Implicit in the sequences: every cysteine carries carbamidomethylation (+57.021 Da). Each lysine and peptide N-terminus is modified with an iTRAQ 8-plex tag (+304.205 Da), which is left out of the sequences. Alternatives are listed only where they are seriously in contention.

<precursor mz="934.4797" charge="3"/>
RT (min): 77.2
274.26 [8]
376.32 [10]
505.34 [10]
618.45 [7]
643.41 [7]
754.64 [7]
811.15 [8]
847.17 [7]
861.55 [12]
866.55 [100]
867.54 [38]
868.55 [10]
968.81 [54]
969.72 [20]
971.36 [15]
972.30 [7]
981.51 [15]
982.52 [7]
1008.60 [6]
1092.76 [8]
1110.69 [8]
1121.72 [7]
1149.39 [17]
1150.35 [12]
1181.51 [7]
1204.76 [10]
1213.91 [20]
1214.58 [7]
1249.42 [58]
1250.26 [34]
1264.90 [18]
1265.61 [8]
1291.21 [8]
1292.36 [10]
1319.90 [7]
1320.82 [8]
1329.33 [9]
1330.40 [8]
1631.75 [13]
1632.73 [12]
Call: AELNEFLTRELAEDGYSGVEVR
Assignment confidence: confident, 99%
Molecular formula: C115[13C]7H193N32[15N]O42
Precursor error: -0.5 ppm
Share of listed intensity explained: 62%
Bond coverage: 12 of 21
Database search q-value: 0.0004
Observed mass: 2800.417 Da
Order not shown by the fragments: N4-E5, T8-E10, G15-E20, V21-R22
Fragment ions:
- y8, 866.55
- b14²⁺, 968.81
- y8 iso1, 867.54
- y21²⁺, 1213.91
- b20²⁺, 1264.90
- y20²⁺, 1149.39
- y17²⁺, 971.36
- y9, 981.51
- b5, 861.55
- b2, 505.34
- b8-H2O or y21-H2O²⁺, 1204.76
- b1, 376.32
- b11²⁺, 811.15
- y19²⁺, 1092.76
- y10, 1110.69
- y2, 274.26
- b3, 618.45
- b7, 1121.72
- y11, 1181.51
- b10²⁺, 754.64
- y9 iso1, 982.52
- b6, 1008.60

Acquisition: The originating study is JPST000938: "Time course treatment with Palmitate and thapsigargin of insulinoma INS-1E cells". Biological source: Rattus rattus. Experimental condition: material: INS-1E insulinoma cells; strain: INS-1E. Protein cleavage by trypsin. Measured on LTQ Orbitrap Velos (CID). MS2 resolution: low (0.5 m/z tolerance).